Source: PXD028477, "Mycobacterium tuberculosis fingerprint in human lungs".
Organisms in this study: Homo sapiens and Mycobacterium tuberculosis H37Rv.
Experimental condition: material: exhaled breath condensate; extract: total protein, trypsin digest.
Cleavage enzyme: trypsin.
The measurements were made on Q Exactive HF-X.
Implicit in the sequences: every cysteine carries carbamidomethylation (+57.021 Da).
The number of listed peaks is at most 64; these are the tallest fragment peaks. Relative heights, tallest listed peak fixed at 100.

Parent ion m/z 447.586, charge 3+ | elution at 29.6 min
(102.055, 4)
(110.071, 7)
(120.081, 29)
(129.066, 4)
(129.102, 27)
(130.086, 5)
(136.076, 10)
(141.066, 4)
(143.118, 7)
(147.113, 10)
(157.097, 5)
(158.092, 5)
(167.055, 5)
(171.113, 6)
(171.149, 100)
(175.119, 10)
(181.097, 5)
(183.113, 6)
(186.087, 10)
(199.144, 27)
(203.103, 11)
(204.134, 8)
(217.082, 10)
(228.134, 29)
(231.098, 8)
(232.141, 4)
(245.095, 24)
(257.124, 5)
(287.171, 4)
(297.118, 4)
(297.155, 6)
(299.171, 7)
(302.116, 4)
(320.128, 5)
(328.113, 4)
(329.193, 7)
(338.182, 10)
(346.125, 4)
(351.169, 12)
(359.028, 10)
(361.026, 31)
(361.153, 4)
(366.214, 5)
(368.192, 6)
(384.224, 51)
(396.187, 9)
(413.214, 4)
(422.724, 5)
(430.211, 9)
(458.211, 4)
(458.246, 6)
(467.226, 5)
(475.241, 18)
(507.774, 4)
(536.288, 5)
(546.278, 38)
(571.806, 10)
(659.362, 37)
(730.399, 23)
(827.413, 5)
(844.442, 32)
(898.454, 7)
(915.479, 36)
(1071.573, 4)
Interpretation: VVAGVANALAHRY - 99%
Molecular formula: C60H97N19O16; Calculated mass: 1339.7361 Da; Share of listed intensity explained: 60%; Bonds covered: 10 of 12; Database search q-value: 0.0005; Source protein: Hemoglobin subunit beta (HBB, P02070); Location: 132-144; Precursor neutral mass: 1339.736 Da; Specificity: one end was not made by the enzyme
Interpreted peaks: 338.182 y2, 475.241 y3, 546.278 y4, 659.362 y5, 730.399 y6, 844.442 y7, 422.724 y7++, 915.479 y8, 458.246 y8++, 507.774 y9++, 1071.573 y10, 536.288 y10++, 571.806 y11++, 199.144 b2, 458.211 y3-NH3, 827.413 y7-NH3, 898.454 y8-NH3, 171.149 a2, 129.066 AG internal, 129.102 GV-CO internal, 143.118 VA-CO internal, 157.097 GV internal, 158.092 AN-CO internal, 171.113 VA internal, 186.087 AN internal, 228.134 VAG internal, 257.124 ANA internal, 299.171 NAL internal, 110.071 immonium H, 136.076 immonium Y